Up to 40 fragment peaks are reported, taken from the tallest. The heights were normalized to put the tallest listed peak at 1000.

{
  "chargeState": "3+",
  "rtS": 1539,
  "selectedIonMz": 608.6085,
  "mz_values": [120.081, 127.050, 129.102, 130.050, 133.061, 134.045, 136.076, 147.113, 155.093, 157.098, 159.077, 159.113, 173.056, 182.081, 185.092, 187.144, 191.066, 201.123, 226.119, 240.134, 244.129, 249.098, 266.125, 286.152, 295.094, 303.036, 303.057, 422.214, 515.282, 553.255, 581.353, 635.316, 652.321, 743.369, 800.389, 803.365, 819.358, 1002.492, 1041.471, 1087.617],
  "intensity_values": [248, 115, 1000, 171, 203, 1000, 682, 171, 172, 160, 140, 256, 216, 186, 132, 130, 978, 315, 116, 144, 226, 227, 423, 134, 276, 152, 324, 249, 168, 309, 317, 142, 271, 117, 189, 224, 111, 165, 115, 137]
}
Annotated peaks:
ion	m/z
internal GV-CO	129.102
y1	134.045
y2	191.066
Imm-Y	136.076
b2	266.125
b5	553.255
b6	652.321
b4	422.214
b2-NH3	249.098
internal KD	244.129
y2-H2O	173.056
internal GV	157.098
Call: HQGVMVGM[+15.9949]GQKDSYVGD (0.90)
PTMs: oxidation on M8; Formula: C75H118N22O27S2; Calculated monoisotopic mass: 1822.7978 Da; Mass error: +3.2 ppm; Explained intensity: 53%; Peptide ends: one end was not made by the enzyme; Residues the ladder does not order: H1-Q2, G3-V4, G7-V15

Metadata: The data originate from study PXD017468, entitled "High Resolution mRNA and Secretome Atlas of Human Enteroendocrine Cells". The sample derives from Homo sapiens. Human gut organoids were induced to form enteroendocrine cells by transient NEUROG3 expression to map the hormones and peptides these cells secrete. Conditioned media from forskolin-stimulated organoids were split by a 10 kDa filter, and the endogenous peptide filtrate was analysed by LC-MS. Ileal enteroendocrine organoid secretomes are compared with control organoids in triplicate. Sample conditions: material: organoid conditioned medium; treatment: forskolin; dose: 10 µM; time: 24 h secretion after 5 days differentiation; extract: 10 kDa filtrate, endogenous peptides. The digest was prepared with trypsin. Tandem mass spectra were obtained on Q Exactive HF by means of HCD fragmentation.